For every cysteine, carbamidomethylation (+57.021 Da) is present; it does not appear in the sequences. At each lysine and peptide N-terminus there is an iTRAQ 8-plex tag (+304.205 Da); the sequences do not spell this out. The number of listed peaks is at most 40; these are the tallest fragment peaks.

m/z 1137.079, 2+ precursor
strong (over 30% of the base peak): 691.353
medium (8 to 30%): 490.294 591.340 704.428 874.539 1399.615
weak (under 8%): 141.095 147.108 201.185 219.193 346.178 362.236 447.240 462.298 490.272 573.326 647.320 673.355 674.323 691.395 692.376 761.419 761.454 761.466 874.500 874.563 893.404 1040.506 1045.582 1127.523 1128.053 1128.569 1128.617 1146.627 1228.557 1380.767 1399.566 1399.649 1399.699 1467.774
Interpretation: GQTLGLGNTSFSDPFTGGGR, probability 99%
Modified residues: only the fixed ones
Molecular formula: C91[13C]7H153N28[15N]O33
Share of listed intensity explained: 77%
Bonds covered: 12 of 19
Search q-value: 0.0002
Observed mass: 2272.143 Da
Order not shown by the fragments: G7-N8, S10-F11, P14-T16, G17-R20
Peaks accounted for: 346.178 y4; 691.353 y7; 893.404 y9; 1127.523 y11; 1228.557 y12; 1399.615 y14; 362.236 b1; 490.294 b2; 591.340 b3; 704.428 b4; 761.454 b5; 874.539 b6; 1045.582 b8; 1146.627 b9; 1380.767 b11; 1467.774 b12; 673.355 y7-H2O; 674.323 y7-NH3; 573.326 b3-H2O; 1128.617 b9-H2O; 462.298 a2; 1128.053 precursor-H2O²⁺; 1128.569 precursor-NH3²⁺

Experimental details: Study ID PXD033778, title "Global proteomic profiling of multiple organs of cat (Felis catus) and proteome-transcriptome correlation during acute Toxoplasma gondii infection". This sample is of Felis catus origin. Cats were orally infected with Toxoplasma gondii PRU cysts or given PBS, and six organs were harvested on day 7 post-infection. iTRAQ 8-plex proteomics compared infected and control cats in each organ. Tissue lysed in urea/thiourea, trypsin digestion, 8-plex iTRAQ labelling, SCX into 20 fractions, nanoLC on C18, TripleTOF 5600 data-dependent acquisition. Sample conditions: time: 7 days post-infection. enzyme=trypsin. Instrument | TripleTOF 5600.